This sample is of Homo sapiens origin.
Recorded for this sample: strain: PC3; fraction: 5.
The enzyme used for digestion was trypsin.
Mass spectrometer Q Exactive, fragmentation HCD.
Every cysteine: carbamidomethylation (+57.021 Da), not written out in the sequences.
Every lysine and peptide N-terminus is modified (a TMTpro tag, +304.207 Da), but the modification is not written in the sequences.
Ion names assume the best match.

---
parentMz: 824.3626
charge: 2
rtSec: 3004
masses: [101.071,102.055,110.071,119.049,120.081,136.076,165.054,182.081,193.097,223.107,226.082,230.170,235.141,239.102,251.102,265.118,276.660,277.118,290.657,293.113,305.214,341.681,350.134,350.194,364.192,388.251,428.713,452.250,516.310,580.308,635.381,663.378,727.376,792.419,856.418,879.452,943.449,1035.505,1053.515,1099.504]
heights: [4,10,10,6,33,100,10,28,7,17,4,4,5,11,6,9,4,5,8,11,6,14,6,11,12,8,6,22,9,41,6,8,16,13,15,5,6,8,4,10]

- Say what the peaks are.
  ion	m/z
y1	182.081
y2	239.102
b1	452.250
b2	580.308
b3	727.376
b4	856.418
b5	943.449
y3-H2O	350.134
b2-CH4SO	516.310
b3-CH4SO	663.378
b4-CH4SO	792.419
b5-CH4SO	879.452
b7-CH4SO	1053.515
b7-H2O	1099.504
int SY-CO	223.107
int SY	251.102
int YE-CO	265.118
int FE	277.118
int YE	293.113
Imm-Q	101.071
Imm-E	102.055
Imm-F	120.081
Imm-Y	136.076
whole tag	305.214

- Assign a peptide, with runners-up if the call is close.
  M(ox)QFESSSYEGY, 0.99

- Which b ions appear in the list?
  b1, b2, b3, b4 and b5.

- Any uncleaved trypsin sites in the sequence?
  None present.